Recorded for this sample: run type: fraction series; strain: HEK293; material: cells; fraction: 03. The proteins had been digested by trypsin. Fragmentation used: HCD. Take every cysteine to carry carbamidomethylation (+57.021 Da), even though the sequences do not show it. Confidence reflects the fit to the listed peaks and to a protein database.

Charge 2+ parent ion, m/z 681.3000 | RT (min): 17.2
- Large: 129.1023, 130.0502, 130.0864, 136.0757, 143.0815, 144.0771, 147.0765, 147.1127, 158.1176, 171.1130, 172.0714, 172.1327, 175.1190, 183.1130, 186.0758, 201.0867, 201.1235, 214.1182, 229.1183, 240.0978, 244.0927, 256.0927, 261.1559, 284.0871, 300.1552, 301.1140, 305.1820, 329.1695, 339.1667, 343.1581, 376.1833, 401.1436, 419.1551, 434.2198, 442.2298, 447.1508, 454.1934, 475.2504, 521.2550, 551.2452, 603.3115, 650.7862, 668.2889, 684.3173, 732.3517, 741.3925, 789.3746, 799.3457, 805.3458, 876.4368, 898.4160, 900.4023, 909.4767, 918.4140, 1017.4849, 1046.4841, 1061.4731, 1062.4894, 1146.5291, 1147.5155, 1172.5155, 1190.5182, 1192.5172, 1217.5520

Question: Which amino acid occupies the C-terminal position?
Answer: Lysine [K].

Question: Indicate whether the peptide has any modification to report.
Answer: Yes, the following: carbamylation on the N-terminus.

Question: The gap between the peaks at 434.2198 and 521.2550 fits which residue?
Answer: The gap equals 87.0352 and corresponds to serine (S), which has a residue mass of 87.0320.

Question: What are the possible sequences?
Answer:
1. (carb)-QEYVDYSESAK - confident

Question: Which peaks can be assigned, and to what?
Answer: 147.1127 (y1+ +K), 305.1820 (y3+ +SA), 434.2198 (y4+ +E), 521.2550 (y5+ +S), 684.3173 (y6+ +Y), 799.3457 (y7+ +D), 898.4160 (y8+ +V), 1061.4731 (y9+ +Y), 1190.5182 (y10+ +E), 172.0714 (b1+ +(carb)-Q), 301.1140 (b2+ +E), 129.1023 (y1-H2O+), 130.0864 (y1-NH3+), 201.1235 (y2-NH3+), 1172.5155 (y10-H2O+), 284.0871 (b2-NH3+), 447.1508 (b3-NH3+), 144.0771 (a1+), 136.0757 (imm. Y)